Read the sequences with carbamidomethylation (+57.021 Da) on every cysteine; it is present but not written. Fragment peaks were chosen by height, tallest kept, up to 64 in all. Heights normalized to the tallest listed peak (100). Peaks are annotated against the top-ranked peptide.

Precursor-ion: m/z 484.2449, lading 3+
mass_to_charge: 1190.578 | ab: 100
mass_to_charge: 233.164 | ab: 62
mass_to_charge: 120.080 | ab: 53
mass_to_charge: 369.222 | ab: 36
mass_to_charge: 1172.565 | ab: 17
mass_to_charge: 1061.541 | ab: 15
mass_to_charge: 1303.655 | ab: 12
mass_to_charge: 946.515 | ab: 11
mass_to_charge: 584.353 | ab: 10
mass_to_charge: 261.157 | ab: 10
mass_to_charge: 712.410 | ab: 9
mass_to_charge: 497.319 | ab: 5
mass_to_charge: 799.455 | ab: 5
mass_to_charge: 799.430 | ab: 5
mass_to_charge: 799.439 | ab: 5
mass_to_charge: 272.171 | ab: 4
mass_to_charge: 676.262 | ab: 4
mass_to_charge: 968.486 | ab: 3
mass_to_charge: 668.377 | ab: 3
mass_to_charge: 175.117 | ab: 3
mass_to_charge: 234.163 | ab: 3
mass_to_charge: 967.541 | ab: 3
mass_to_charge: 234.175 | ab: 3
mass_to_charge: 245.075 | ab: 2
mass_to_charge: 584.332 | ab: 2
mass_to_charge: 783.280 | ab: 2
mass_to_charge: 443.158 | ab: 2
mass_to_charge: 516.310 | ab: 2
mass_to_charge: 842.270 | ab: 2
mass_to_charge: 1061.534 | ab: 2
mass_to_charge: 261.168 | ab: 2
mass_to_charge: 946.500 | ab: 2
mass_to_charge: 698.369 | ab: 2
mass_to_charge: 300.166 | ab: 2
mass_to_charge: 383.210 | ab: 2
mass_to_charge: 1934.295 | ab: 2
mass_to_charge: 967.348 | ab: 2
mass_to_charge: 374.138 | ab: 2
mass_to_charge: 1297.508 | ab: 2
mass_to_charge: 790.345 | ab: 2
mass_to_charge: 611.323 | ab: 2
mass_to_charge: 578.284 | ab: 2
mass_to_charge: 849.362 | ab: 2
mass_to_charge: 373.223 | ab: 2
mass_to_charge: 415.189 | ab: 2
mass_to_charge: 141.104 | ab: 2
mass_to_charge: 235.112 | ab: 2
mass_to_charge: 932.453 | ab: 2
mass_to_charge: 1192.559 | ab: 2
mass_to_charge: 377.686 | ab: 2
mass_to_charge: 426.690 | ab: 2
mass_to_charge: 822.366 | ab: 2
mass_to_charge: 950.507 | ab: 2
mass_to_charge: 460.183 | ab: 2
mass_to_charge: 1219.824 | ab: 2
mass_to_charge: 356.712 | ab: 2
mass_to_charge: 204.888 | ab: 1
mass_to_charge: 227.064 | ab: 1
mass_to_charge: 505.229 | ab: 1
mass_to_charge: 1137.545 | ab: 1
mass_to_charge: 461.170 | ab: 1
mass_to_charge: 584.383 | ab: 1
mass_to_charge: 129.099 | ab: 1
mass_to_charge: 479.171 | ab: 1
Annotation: 175.117 is y1 +R, 272.171 is y2 +P, 369.222 is y3 +P, 497.319 is y4 +K, 584.353 is y5 +S, 712.410 is y6 +Q, 356.712 is y6++, 799.439 is y7 +S, 946.515 is y8 +F, 1061.534 is y9 +D, 1190.578 is y10 +E, 1303.655 is y11 +I, 261.157 is b2 +FI, 505.229 is b4 +ED, 1172.565 is y10-H2O, 849.362 is b7-H2O, 233.164 is a2, 227.064 is int(ED-H2O), 245.075 is int(ED), 120.080 is Imm-F
Proposed sequence: FIEDFSQSKPPR (high, 99%)
Modifications: none
Elemental formula: C66H99N17O20
Error: -8.5 ppm
Matched intensity: 76%
Bond coverage: 11 of 11
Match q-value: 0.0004
Precursor neutral mass: 1449.713 Da
Stretches of unproven order: none

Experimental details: The study's record names Pan troglodytes and Pongo pygmaeus. Sample details: material: sperm cells. Digestion enzyme: trypsin. MS/MS acquired on Orbitrap Fusion.